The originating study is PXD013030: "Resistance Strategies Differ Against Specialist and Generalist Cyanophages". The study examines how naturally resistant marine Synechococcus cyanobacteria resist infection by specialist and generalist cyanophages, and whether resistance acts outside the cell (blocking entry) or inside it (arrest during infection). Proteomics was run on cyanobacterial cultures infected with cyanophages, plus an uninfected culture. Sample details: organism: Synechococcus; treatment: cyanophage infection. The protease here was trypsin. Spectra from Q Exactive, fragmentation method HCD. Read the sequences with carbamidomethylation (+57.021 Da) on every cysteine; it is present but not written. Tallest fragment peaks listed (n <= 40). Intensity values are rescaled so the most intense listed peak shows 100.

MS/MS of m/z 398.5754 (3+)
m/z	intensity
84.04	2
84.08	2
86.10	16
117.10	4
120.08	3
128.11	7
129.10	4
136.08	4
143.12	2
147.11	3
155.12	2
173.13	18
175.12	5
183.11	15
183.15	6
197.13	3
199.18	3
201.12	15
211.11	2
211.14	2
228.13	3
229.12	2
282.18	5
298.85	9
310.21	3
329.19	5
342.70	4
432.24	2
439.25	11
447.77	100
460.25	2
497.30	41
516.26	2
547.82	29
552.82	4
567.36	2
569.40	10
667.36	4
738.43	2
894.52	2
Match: VTVPLAQRPGR (0.99)
Modified residues: none
Elemental formula: C52H92N18O14
Precursor error: +0.3 ppm
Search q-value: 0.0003
Interpreted peaks:
84.04	2	immonium Q-NH3
84.08	2	unknown
86.10	16	immonium L/I
117.10	4	unknown
120.08	3	unknown
128.11	7	unknown
129.10	4	unknown
136.08	4	unknown
143.12	2	unknown
147.11	3	unknown
155.12	2	unknown
173.13	18	a2+
175.12	5	y1+
183.11	15	b2-H2O+
183.15	6	internal PL-CO
197.13	3	internal VP
199.18	3	unknown
201.12	15	b2+
211.11	2	unknown
211.14	2	internal PL
228.13	3	unknown
229.12	2	unknown
282.18	5	b3-H2O+
298.85	9	y8+++
310.21	3	internal VPL
329.19	5	y3+
342.70	4	y6++
432.24	2	unknown
439.25	11	y8-NH3++
447.77	100	y8++
460.25	2	unknown
497.30	41	y9++
516.26	2	unknown
547.82	29	y10++
552.82	4	unknown
567.36	2	unknown
569.40	10	unknown
667.36	4	y6-NH3+
738.43	2	unknown
894.52	2	y8+